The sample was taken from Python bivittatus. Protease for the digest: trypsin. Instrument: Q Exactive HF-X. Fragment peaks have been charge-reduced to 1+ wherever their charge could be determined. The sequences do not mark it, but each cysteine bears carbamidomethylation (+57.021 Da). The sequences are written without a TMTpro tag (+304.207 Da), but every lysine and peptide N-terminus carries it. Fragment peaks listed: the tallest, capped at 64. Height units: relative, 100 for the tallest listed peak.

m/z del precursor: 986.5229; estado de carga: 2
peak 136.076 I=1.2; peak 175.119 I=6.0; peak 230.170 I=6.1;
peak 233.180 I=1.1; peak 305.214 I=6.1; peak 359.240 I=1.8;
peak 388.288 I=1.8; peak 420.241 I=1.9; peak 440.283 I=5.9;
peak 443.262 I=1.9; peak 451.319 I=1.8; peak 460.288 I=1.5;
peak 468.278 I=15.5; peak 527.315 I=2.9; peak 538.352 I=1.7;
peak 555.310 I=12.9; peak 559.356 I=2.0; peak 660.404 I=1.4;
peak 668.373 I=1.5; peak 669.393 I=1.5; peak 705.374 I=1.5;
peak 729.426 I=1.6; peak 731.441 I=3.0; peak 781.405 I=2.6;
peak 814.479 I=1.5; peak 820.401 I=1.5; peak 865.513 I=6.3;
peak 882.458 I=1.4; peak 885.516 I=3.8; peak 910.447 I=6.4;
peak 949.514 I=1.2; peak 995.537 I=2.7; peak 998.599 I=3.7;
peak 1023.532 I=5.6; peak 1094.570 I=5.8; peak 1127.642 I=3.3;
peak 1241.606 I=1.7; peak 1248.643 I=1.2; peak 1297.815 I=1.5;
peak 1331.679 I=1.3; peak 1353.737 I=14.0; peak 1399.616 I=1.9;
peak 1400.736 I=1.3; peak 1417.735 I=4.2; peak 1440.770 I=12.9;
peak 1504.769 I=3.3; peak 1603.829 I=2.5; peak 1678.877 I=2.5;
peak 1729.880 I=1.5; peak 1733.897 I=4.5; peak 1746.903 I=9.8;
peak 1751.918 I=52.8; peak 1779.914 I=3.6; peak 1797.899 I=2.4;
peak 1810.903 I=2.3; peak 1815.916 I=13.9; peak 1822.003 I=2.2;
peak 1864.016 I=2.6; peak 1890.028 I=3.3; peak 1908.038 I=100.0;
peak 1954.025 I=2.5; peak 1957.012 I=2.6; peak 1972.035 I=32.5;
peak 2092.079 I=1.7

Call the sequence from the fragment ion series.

Precursor m/z 986.5229, charge 2+, neutral mass 1971.031 Da.

Stepping through the y ions from the C-terminus, beginning from water plus a proton (19.018):
y1 175.119: +156.101 = R
y3 359.240: +184.121 = a gap that fits A + L/I (order open)
y4 460.288: +101.048 = T
y5 559.356: +99.068 = V
y6 660.404: +101.048 = T
y7 731.441: +71.037 = A
y9 949.514: +218.073 = a gap that fits A + M(+15.99), or M + S (order open)
y? 1417.735: +468.221 = a stretch that the mass alone does not identify
y? 1504.769: +87.034 = S
Subtracting the last y ion from MH+: 467.27 = Y with the terminal +304.21

b ions, from the N-terminus, starting at a proton (1.007):
b1 468.278: +467.271 = Y with the terminal +304.21
b2 555.310: +87.032 = S
b4 781.405: +226.095 = a gap that fits E + P (order open)
b5 910.447: +129.042 = E
b6 1023.532: +113.085 = L/I
b7 1094.570: +71.038 = A
b8 1241.606: +147.036 = M(+15.99)

Sequence with mass gaps: YS<gap 226.095>ELAM(ox)ATVT<gap 184.121>R. Mass does not tell L from I, so L stands for either.

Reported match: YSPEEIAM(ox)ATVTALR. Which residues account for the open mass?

226.095 Da is PE, whose residues add up to 226.095.
184.121 Da is AL, whose residues add up to 184.121.
Peptide mass: 1971.031 Da (calculated).

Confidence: high, 99%
Assignments: imm Y 136.076 | y1 175.119 | tag ion 305.214 | y3 359.240 | a1 440.283 | y4-NH3 443.262 | y4 460.288 | b1 468.278 | a2 527.315 | b2 555.310 | y5 559.356 | y6 660.404 | y7 731.441 | b4 781.405 | y8-CH4SO 814.479 | a5 882.458 | y9-CH4SO 885.516 | b5 910.447 | y9 949.514 | a6 995.537 | y10-CH4SO 998.599 | b6 1023.532 | b7 1094.570 | y11-CH4SO 1127.642 | b8 1241.606 | b9-CH4SO 1248.643 | y13-CH4SO 1353.737 | y13 1417.735 | y14-CH4SO 1440.770 | y14 1504.769 | b14-H2O 1779.914 | p 1972.035